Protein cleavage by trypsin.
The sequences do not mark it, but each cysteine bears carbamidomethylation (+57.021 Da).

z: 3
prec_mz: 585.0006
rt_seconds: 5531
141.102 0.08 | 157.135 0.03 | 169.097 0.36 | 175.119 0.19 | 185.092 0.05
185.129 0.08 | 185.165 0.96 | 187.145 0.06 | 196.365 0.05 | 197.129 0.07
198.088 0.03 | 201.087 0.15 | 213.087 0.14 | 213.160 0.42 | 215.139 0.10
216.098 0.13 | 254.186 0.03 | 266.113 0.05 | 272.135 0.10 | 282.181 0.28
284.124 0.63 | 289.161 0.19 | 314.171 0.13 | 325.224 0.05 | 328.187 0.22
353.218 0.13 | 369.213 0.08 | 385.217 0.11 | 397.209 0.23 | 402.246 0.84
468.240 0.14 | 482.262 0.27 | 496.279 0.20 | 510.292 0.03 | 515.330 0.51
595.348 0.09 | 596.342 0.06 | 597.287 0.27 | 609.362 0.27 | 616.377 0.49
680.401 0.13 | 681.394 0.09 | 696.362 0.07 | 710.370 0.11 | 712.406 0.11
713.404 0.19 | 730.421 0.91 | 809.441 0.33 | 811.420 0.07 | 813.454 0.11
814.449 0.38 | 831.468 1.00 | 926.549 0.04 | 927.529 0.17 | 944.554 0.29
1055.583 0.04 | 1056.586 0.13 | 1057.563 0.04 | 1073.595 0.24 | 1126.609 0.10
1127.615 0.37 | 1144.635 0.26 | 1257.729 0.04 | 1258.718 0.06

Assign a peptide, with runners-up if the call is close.
LVDPAIAEITNTILNR (confident, 99%)

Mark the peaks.
ion	m/z
internal-PA-CO	141.102
internal-AI-CO	157.135
internal-PA	169.097
y1	175.119
internal-DP-CO	185.092
internal-AI	185.129
a2	185.165
internal-IT-CO	187.145
internal-IT-H2O	197.129
internal-TN-H2O	198.088
internal-AE	201.087
internal-DP	213.087
b2	213.160
internal-IT	215.139
internal-TN	216.098
y2-NH3	272.135
internal-PAI	282.181
internal-DPA	284.124
y2	289.161
internal-IAE	314.171
b3	328.187
internal-PAIA	353.218
y3-NH3	385.217
internal-DPAI	397.209
y3	402.246
internal-PAIAE	482.262
b5	496.279
y4	515.330
internal-PAIAEI	595.348
b6	609.362
y5	616.377
b7	680.401
y6-H2O	712.406
y13 2+	713.404
y6	730.421
b8	809.441
y7-H2O	813.454
y7-NH3	814.449
y7	831.468
y8-H2O	926.549
y8-NH3	927.529
y8	944.554
y9-H2O	1055.583
y9	1073.595
y10-NH3	1127.615
y10	1144.635

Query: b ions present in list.
b2, b3, b5, b6, b7 and b8.

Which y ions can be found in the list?
y1, y2, y3, y4, y5, y6, y7, y8, y9, y10 and y13.

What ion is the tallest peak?
The peak at m/z 831.468 is y7: the last 7 residues (TNTILNR), charge 1+.